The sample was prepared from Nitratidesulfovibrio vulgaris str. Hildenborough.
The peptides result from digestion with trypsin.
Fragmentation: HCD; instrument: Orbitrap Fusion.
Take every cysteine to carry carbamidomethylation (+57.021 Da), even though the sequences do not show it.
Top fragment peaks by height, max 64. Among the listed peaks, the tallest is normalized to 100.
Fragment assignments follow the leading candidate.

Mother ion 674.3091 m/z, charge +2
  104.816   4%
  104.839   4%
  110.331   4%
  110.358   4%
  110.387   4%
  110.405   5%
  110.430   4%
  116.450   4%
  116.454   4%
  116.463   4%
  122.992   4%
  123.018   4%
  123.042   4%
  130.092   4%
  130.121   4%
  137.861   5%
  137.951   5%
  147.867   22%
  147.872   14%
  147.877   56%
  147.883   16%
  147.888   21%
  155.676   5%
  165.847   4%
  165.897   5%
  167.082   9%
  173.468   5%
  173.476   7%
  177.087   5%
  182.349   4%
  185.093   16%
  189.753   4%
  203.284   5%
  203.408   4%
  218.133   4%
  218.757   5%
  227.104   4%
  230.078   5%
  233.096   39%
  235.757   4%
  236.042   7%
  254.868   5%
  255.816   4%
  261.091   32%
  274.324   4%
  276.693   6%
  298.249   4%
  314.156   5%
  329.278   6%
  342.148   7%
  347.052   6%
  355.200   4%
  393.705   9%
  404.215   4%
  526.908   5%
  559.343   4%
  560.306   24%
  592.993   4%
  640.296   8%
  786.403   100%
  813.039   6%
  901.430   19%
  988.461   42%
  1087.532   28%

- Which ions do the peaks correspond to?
  404.215 y3
560.306 y5
786.403 y7
393.705 y7²⁺
901.430 y8
988.461 y9
1087.532 y10
261.091 b2
342.148 b3-H2O
233.096 a2
227.104 int. PE
640.296 int. PEGVQE

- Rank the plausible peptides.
  EMVSDPEGVQEK - high, 99%